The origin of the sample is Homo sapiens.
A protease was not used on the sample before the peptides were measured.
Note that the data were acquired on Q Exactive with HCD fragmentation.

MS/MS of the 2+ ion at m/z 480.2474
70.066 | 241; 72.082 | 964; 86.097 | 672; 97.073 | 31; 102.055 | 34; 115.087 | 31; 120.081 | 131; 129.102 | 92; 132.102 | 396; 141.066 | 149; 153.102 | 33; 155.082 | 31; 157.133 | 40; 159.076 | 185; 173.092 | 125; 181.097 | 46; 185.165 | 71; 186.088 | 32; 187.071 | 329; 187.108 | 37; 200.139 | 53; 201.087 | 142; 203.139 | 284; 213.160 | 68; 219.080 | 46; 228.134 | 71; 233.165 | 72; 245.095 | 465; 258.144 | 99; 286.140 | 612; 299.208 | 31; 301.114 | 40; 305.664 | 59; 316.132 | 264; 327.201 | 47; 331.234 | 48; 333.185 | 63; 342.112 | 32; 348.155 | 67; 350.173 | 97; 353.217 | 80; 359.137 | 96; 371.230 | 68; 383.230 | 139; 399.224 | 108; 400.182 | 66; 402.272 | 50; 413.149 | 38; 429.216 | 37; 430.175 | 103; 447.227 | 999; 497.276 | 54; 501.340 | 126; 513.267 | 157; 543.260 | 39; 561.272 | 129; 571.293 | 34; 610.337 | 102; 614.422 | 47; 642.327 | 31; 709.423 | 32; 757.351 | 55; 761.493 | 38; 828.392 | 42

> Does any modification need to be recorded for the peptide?
Yes, this peptide has oxidation on M7.

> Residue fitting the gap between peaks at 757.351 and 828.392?
The gap comes to 71.041. The residue that fits is alanine (A), residue mass 71.037.

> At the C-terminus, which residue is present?
That is leucine or isoleucine (L/I).

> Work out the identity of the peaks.
70.066 -> Imm-P; 72.082 -> Imm-V; 86.097 -> Imm-L/I; 132.102 -> y1; 159.076 -> a2; 185.165 -> internal-VI-CO; 187.071 -> b2; 200.139 -> internal-IN-CO; 203.139 -> y2; 213.160 -> internal-VI; 219.080 -> internal-M[+15.9949]A; 228.134 -> internal-IN; 245.095 -> internal-PM[+15.9949]; 258.144 -> a3; 286.140 -> b3; 316.132 -> internal-PM[+15.9949]A; 327.201 -> internal-VIN; 350.173 -> y3; 359.137 -> internal-NPM[+15.9949]; 371.230 -> a4; 383.230 -> y4-CH4SO; 399.224 -> b4; 429.216 -> y4-H2O; 430.175 -> internal-NPM[+15.9949]A; 447.227 -> y4; 513.267 -> b5; 561.272 -> y5; 709.423 -> y7-CH4SO; 757.351 -> b7; 828.392 -> b8

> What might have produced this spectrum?
ADVINPM[+15.9949]AL
Confidence in the match: 0.99

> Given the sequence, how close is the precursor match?
The deviation from the calculated m/z of 480.2470 is +0.9 ppm.

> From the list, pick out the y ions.
y1, y2, y3, y4 and y5.